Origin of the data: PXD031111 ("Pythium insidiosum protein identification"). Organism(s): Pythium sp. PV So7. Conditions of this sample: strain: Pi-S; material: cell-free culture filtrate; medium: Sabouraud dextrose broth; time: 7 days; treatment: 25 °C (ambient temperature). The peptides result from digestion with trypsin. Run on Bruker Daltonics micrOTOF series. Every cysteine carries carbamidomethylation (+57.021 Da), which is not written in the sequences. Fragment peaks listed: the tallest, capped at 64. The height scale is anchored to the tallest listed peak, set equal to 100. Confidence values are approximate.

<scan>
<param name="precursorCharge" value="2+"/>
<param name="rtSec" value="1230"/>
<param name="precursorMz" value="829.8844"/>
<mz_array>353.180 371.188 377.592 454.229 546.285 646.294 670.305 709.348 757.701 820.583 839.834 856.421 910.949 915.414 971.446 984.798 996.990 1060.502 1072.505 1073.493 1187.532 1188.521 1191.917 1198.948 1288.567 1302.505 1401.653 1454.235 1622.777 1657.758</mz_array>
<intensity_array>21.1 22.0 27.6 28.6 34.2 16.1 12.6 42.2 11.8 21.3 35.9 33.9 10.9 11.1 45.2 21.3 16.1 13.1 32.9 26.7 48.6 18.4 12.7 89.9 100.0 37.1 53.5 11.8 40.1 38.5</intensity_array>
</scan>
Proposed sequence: EQLTDTDFYGNDIK (0.99)
Mods: none
Formula: C72H107N17O28
Monoisotopic mass: 1657.7471 Da
Precursor error: +4.3 ppm
From protein: Apple domain-containing protein (P43SY_011632, A0AAD5L558)
Order not fixed by the main ion series: E1-Q2, G10-K14
What each peak is:
y11	1288.567
y12	1401.653
y10	1187.532
y8	971.446
y6	709.348
y5	546.285
y7	856.421
y9	1072.505
b4-18	454.229
b3	371.188
b3-18	353.180
b6-18	670.305